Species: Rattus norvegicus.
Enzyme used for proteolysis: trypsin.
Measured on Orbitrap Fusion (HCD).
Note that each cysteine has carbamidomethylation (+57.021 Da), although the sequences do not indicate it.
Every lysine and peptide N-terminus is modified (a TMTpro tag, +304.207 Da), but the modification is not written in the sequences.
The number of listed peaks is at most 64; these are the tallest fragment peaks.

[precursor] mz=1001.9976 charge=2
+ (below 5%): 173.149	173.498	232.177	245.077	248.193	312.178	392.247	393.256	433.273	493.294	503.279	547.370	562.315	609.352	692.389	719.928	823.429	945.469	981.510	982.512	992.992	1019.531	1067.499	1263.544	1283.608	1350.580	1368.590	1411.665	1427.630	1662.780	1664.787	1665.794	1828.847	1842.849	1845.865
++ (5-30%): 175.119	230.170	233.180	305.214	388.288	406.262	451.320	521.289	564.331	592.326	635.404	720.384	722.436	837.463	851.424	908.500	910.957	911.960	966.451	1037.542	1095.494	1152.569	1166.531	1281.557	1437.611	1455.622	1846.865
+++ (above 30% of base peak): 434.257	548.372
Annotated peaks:
245.077	internal DE
305.214	intact tag
406.262	a1
434.257	b1
451.320	y1
493.294	a2
503.279	b2-H2O
521.289	b2
548.372	y2
564.331	a3
592.326	b3
635.404	y3
692.389	a4
720.384	b4
722.436	y4
823.429	a5
837.463	y5
851.424	b5
908.500	y6
966.451	b6
992.992	p-H2O++
1019.531	y7-H2O
1037.542	y7
1067.499	a7
1095.494	b7
1152.569	y8
1166.531	b8
1263.544	b9-H2O
1281.557	b9
1283.608	y9
1350.580	b10-H2O
1368.590	b10
1411.665	y10
1427.630	a11
1437.611	b11-H2O
1455.622	b11
Possible peptides:
#1 ESAQMDEADSSPK [very high, 99%]
Modifications: only the fixed ones | Calculated monoisotopic mass: 2001.9810 Da | Precursor error: -0.2 ppm | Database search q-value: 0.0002 | Protein: Zinc phosphodiesterase ELAC protein 1 (Elac1, D3ZB91) | Residues: 137-149 | Species: Rattus norvegicus | Observed mass: 2001.981 Da | Order not shown by the fragments: none